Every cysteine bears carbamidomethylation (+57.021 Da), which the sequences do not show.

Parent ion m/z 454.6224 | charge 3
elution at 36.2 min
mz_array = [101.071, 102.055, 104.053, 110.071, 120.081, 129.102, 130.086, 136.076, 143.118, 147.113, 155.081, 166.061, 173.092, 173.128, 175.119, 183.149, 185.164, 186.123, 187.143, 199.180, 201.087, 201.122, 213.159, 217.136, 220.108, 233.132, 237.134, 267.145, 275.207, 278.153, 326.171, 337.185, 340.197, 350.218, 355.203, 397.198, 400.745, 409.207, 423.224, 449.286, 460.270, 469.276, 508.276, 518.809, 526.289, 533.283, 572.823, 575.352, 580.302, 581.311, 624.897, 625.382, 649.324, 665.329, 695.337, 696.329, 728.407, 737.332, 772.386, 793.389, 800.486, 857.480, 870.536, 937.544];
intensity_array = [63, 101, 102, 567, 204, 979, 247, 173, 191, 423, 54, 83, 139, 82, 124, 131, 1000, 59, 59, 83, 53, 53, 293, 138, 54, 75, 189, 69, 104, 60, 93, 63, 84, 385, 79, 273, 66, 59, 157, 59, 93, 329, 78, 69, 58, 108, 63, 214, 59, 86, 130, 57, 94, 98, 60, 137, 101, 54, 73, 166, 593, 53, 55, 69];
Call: LVIVHPEVTVKK [99%]
Molecular formula: C64H112N16O16 | Calculated mass: 1360.8442 Da | Error: +0.8 ppm | Explained intensity: 60% | Backbone bonds with an ion: 6 of 11 | Species: Homo sapiens | Observed mass: 1360.845 Da | Order not shown by the fragments: L1-V2, P6-V10
What each peak is:
147.113	y1
275.207	y2
800.486	y7
400.745	y7^2
937.544	y8
469.276	y8^2
518.809	y9^2
575.352	y10^2
213.159	b2
129.102	y1-H2O
130.086	y1-NH3
460.270	y8-H2O^2
185.164	a2
173.128	internal VT-CO
201.122	internal VT
237.134	internal VH
326.171	internal PEV
350.218	internal IVH
449.286	internal VIVH
526.289	internal PEVTV
102.055	immonium E
110.071	immonium H

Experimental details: The sample under study is from Homo sapiens. Sample conditions: material: ejaculated spermatozoa. The protein sample was treated with trypsin for digestion. Method used for fragmentation: HCD.